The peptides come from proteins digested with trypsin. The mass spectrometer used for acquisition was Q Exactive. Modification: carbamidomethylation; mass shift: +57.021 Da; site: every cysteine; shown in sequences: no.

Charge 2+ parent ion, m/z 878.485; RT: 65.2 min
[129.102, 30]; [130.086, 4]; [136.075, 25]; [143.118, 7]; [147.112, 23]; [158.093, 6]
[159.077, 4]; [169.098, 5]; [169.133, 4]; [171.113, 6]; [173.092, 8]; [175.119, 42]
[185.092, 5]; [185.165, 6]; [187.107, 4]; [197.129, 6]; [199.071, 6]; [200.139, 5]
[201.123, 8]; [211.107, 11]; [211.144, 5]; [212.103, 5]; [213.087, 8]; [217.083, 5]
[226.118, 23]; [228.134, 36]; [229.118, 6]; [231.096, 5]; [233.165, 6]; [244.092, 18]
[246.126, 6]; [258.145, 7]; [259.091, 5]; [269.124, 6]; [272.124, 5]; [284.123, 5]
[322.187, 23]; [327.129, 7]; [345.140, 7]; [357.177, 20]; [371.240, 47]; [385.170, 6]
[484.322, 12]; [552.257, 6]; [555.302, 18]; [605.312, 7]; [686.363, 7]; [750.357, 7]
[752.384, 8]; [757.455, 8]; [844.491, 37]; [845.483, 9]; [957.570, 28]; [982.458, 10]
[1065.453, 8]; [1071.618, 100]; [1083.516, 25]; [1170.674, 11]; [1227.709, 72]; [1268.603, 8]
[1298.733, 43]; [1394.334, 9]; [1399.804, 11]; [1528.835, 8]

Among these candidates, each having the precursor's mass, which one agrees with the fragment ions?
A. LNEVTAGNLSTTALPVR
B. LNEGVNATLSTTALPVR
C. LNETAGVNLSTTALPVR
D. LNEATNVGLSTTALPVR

The answer is C. The b and y ions that match come to 11 for A, 10 for B, 14 for C and 11 for D.

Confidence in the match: 0.99
Fragment annotation: [(158.093, "y1-NH3"), (169.133, "internal-PV-CO"), (173.092, "internal-TA"), (175.119, "y1"), (197.129, "internal-PV"), (200.139, "a2"), (201.123, "internal-LS"), (211.107, "b2-NH3"), (211.144, "internal-LP"), (213.087, "internal-ET-H2O"), (228.134, "b2"), (231.096, "internal-ET"), (244.092, "internal-NE"), (327.129, "internal-NET-H2O"), (345.140, "internal-NET"), (357.177, "b3"), (371.240, "y3"), (484.322, "y4"), (757.455, "y7"), (844.491, "y8"), (957.570, "y9"), (1071.618, "y10"), (1083.516, "b11-NH3"), (1170.674, "y11"), (1227.709, "y12"), (1298.733, "y13"), (1399.804, "y14"), (1528.835, "y15")]